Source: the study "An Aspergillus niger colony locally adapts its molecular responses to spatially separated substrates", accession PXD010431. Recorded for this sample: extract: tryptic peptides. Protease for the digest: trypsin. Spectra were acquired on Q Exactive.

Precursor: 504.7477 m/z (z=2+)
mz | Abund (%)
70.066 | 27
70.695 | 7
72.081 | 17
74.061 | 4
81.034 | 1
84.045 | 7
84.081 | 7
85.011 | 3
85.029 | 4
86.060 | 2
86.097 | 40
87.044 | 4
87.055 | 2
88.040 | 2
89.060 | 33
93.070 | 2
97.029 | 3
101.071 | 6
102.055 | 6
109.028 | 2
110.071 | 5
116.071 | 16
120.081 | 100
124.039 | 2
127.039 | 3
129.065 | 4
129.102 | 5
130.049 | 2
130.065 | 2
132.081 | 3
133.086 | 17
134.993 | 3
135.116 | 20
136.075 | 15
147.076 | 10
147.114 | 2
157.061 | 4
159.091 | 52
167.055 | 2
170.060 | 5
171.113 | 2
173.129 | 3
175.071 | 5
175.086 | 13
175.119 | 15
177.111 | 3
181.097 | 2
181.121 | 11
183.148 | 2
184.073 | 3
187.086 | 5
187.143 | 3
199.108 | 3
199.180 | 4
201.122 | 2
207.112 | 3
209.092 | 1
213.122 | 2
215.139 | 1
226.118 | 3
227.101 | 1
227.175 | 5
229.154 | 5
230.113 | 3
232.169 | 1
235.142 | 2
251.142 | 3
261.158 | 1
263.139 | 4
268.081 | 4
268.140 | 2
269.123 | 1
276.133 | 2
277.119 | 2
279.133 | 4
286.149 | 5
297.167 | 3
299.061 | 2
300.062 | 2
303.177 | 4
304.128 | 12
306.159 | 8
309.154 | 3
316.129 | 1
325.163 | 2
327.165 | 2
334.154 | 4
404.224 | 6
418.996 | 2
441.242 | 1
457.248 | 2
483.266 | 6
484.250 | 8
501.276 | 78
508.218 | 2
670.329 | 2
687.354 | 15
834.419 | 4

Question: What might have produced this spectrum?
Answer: SSFWPTQR, 99%

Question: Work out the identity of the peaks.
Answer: {"70.07": "immonium P", "74.06": "immonium T", "84.05": "immonium Q-17", "101.07": "immonium Q", "120.08": "immonium F", "147.08": "a2", "157.06": "b2-18", "159.09": "immonium W", "171.11": "PT-28 internal", "175.07": "b2", "175.12": "y1", "181.10": "PT-18 internal", "199.11": "PT internal", "230.11": "TQ internal", "251.14": "y4^2", "286.15": "y2-17", "303.18": "y2", "304.13": "b3-18", "306.16": "FW-28 internal", "309.15": "PTQ-18 internal", "327.17": "PTQ internal", "334.15": "FW internal", "404.22": "y3", "483.27": "y4-18", "484.25": "y4-17", "501.28": "y4", "508.22": "b4", "670.33": "y5-17", "687.35": "y5", "834.42": "y6"}

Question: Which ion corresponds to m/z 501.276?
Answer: Identity of m/z 501.276: y4 - the last 4 residues (PTQR), charge 1+.

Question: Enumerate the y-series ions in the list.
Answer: y1, y2, y3, y4, y5 and y6.

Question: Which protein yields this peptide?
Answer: EstA (ABL_01314, A0A100I860), residues 238 to 245; the same sequence is also encoded elsewhere (other genes: 3).